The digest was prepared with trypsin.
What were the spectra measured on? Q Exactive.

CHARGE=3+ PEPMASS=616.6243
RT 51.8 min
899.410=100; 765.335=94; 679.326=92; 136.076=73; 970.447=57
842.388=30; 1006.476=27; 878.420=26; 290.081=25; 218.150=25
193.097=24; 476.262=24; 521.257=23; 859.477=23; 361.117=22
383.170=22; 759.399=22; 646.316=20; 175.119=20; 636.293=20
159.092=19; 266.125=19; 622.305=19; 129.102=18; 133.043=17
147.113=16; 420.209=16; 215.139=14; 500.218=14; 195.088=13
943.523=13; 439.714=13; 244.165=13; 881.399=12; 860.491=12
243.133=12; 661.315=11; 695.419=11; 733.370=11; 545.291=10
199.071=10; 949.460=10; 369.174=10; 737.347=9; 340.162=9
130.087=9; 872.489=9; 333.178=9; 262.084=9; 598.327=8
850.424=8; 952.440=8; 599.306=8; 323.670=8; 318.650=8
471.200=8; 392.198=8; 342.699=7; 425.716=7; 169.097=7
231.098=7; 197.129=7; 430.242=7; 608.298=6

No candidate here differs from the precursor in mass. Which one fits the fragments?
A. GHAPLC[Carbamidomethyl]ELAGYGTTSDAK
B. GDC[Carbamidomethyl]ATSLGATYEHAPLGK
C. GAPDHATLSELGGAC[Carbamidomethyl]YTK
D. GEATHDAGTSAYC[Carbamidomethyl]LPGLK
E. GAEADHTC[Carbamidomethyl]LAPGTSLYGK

GHAPLC[Carbamidomethyl]ELAGYGTTSDAK, listed as A. Matches among the b and y ions: 21 for A, 1 for B, 1 for C, 1 for D and 1 for E.

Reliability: firm
Identified fragments: 899.410 -> y9, 765.335 -> b7, 679.326 -> y7, 136.076 -> imm Y, 970.447 -> y10, 842.388 -> y8, 1006.476 -> b10, 878.420 -> b8, 290.081 -> C[Carbamidomethyl]E internal, 218.150 -> y2, 476.262 -> b5, 521.257 -> y5, 383.170 -> b7(2+), 636.293 -> b6, 266.125 -> b3, 622.305 -> y6, 129.102 -> y1-H2O, 133.043 -> imm C(cam), 147.113 -> y1, 420.209 -> y4, 215.139 -> EL-CO internal, 500.218 -> PLC[Carbamidomethyl]E internal, 195.088 -> b2, 439.714 -> b8(2+), 881.399 -> y9-H2O, 243.133 -> EL internal, 661.315 -> y7-H2O, 949.460 -> b9, 130.087 -> y1-NH3, 333.178 -> y3, 262.084 -> C[Carbamidomethyl]E-CO internal, 850.424 -> a8, 952.440 -> y10-H2O, 318.650 -> b6(2+), 169.097 -> AP internal, 608.298 -> a6